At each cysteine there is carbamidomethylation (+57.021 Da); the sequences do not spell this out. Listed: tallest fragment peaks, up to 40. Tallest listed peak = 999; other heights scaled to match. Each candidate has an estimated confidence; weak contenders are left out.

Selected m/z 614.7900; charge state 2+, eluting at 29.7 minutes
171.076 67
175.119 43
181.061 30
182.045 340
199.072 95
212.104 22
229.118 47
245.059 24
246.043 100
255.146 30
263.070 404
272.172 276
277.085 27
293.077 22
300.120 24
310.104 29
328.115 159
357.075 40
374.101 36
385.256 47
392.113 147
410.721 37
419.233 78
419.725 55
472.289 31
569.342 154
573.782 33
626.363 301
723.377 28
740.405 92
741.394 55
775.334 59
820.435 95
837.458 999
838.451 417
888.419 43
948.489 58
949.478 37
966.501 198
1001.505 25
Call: DM[Oxidation]EPNGPSLPR [0.90]
Chemical formula: C50H81N15O19S; Calculated monoisotopic mass: 1227.5554 Da; Precursor error: +8.2 ppm; Explained intensity: 71%; Cleavages seen: 9 of 10; Organism: Homo sapiens; Precursor neutral mass: 1227.565 Da; Residues whose order the peaks leave open: D1-M2
Matched peaks:
* 175.119 = y1 +R
* 272.172 = y2 +P
* 385.256 = y3 +L
* 472.289 = y4 +S
* 569.342 = y5 +P
* 626.363 = y6 +G
* 740.405 = y7 +N
* 837.458 = y8 +P
* 419.233 = y8++
* 966.501 = y9 +E
* 263.070 = b2 +DM[Oxidation]
* 392.113 = b3 +E
* 255.146 = y2-NH3
* 723.377 = y7-NH3
* 820.435 = y8-NH3
* 410.721 = y8-NH3++
* 948.489 = y9-H2O
* 949.478 = y9-NH3
* 199.072 = b2-CH4SO
* 245.059 = b2-H2O
* 328.115 = b3-CH4SO
* 374.101 = b3-H2O
* 212.104 = int. PN
* 277.085 = int. M[Oxidation]E

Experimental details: The biological material was derived from Homo sapiens. Protein cleavage by trypsin. Ions fragmented via HCD.